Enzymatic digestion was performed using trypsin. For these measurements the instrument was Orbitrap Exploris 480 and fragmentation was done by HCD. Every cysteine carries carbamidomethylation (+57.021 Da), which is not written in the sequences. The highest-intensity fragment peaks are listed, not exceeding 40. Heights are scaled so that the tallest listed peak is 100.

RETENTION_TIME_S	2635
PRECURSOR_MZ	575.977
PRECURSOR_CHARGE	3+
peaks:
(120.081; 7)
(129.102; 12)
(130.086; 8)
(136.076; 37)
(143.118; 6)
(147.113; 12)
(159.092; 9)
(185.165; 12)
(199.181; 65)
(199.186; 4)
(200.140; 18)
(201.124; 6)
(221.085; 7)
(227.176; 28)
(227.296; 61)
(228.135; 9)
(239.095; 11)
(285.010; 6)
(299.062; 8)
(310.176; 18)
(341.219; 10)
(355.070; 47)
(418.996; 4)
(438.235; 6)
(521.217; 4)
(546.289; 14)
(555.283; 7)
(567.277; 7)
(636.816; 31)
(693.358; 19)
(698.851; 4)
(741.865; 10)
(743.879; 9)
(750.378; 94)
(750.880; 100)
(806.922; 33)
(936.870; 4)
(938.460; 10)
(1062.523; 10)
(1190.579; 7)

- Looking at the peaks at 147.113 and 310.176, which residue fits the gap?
  The match is tyrosine (Y): gap 163.063, residue mass 163.063.

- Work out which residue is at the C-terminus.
  K (lysine).

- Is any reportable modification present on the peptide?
  No.

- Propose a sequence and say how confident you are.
  * LLNIYGRDTIEQYK, very strong, 99%

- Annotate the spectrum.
  129.102 y1-H2O+, 130.086 y1-NH3+, 136.076 imm Y, 147.113 y1+, 199.181 a2+, 200.140 int LN-CO, 227.176 b2+, 228.135 int LN, 310.176 y2+, 341.219 b3+, 438.235 y3+, 555.283 y9++, 567.277 y4+, 636.816 y10++, 693.358 y11++, 741.865 y12-NH3++, 750.378 y12++, 750.880 y12++ isotope, 806.922 y13++

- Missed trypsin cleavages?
  Missed sites: 1, after R7.

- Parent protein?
  Unconventional myosin-Id (MYO1D, O94832), residues 54 to 67.